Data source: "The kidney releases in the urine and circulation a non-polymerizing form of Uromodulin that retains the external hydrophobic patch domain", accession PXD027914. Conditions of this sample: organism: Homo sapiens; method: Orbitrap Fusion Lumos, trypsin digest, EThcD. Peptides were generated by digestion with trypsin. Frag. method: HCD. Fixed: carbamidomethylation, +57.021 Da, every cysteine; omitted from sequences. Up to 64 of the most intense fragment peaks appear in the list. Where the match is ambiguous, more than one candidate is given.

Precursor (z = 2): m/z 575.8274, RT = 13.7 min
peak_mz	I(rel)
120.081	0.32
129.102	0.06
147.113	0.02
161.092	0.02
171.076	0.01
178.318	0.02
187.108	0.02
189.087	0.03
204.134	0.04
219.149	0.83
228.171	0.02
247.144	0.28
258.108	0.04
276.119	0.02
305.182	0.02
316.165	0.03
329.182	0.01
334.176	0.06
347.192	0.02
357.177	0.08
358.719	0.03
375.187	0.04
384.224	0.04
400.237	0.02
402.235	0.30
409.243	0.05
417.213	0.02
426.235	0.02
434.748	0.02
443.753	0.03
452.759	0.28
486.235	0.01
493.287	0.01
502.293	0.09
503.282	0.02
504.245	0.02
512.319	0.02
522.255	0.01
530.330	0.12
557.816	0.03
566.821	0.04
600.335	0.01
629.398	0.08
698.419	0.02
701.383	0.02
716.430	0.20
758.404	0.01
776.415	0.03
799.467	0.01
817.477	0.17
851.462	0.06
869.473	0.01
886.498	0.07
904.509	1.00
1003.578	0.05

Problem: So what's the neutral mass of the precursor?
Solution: (m/z − 1.00728) × 2 = 1149.640 Da.

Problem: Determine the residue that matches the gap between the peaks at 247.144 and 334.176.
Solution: It works out to 87.032, which fits serine (S) (residue mass 87.032).

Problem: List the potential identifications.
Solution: FVSTSVKPTGK
ID confidence: 0.99
Could also be: -

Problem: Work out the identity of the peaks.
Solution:
904.509,y_9
219.149,a_2
120.081,Imm-F
402.235,y_4
452.759,y_9++
247.144,b_2
716.430,y_7
817.477,y_8
530.330,y_5
502.293,y_10++
629.398,y_6
886.498,y_9-H2O
129.102,y_1-H2O
334.176,b_3
1003.578,y_10
409.243,y_8++
566.821,parent-H2O++
375.187,internal VSTS
258.108,internal STS-H2O
384.224,y_4-H2O
204.134,y_2
443.753,y_9-H2O++
358.719,y_7++
189.087,internal ST
316.165,b_3-H2O
417.213,b_4-H2O
504.245,b_5-H2O
512.319,y_5-H2O
187.108,y_2-NH3
147.113,y_1
161.092,internal ST-CO
276.119,internal STS
228.171,internal VK
400.237,y_8-H2O++
305.182,y_3
698.419,y_7-H2O
493.287,y_10-H2O++
799.467,y_8-H2O
171.076,internal ST-H2O
522.255,b_5

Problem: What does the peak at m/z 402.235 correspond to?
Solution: Ion y_4 is the peak at m/z 402.235: the last 4 residues (PTGK), charge 1+.

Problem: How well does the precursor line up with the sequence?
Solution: The expected m/z is 575.8270, making the error +0.8 ppm.